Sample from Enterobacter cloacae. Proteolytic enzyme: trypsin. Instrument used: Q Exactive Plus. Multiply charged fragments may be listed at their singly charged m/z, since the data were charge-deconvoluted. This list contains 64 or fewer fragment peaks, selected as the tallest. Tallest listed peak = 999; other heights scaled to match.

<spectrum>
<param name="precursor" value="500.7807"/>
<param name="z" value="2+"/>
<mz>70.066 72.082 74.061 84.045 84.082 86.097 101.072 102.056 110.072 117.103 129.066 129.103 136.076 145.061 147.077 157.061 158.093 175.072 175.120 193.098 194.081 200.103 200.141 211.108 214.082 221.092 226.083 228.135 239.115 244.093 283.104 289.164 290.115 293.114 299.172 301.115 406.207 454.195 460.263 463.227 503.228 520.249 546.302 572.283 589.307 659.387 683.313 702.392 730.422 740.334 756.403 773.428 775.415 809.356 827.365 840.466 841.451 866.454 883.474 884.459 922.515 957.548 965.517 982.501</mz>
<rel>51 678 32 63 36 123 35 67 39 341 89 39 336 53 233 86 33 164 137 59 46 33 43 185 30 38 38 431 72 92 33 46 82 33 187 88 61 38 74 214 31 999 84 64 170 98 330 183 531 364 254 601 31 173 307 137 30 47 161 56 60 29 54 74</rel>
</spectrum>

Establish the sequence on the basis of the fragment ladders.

The precursor appears at m/z 500.7807 with charge 2+; its neutral mass is 999.547 Da.

y ladder as read from the C-terminus, with water plus a proton (19.018) as the base:
y1 175.120: +156.102 = R
y2 289.164: +114.044 = N
y3 460.263: +171.099 = K(+43.01)
y4 589.307: +129.044 = E
y5 702.392: +113.085 = L/I
y6 773.428: +71.036 = A
Step from the last y ion to MH+: 227.13 = possibly A + R, or L/I + N, or Q + V (order not shown)

b series read N-terminus first; origin at a proton (1.007):
b2 228.135: +227.128 = possibly A + R, or L/I + N, or Q + V (order not shown)
b3 299.172: +71.037 = A

Combined: <227.128>ALEK[Carbamyl]NR. These steps give only the mass of each gap. L stands for leucine or isoleucine, which have the same mass.

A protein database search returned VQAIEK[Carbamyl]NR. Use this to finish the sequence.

227.128: VQ, 227.127 by calculation
Calculated mass 999.546 Da; observed 999.547 Da.

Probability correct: 0.90
Explained peaks: imm V 72.082, imm E-H2O 84.045, imm L/I 86.097, imm Q 101.072, imm E 102.056, y1-NH3 158.093, y1 175.120, a2 200.141, b2-NH3 211.108, b2 228.135, y2 289.164, b3 299.172, y3 460.263, y4-NH3 572.283, y4 589.307, y5 702.392, y6-NH3 756.403, y6 773.428, y7-H2O 883.474, y7-NH3 884.459